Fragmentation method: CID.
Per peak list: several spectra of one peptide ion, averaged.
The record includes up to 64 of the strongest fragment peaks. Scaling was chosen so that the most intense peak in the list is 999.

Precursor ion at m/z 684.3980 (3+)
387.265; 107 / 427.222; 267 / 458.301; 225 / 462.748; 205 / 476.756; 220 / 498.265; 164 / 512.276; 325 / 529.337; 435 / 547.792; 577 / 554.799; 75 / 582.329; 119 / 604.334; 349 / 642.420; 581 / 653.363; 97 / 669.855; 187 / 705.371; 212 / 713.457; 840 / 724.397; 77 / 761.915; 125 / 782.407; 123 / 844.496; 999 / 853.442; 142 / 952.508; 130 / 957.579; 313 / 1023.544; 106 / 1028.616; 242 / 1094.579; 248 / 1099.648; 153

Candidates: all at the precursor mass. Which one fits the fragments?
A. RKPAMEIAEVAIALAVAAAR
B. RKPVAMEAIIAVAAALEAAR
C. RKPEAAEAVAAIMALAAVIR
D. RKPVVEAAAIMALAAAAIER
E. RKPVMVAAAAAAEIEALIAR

Option C: RKPEAAEAVAAIMALAAVIR. Count of matched b and y ions: 0 for A, 0 for B, 24 for C, 0 for D and 0 for E.

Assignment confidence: 99%
Interpreted peaks:
y(3): 387.265
y(4): 458.301
y(5): 529.337
y(6): 642.420
y(7): 713.457
y(8): 844.496
y(9): 957.579
y(10): 1028.616
y(11): 1099.648
b(5): 582.329
b(6): 653.363
b(7): 782.407
b(8): 853.442
b(8)++: 427.222
b(9): 952.508
b(9)++: 476.756
b(10): 1023.544
b(10)++: 512.276
b(11): 1094.579
b(11)++: 547.792
b(12)++: 604.334
b(13)++: 669.855
b(14)++: 705.371
b(15)++: 761.915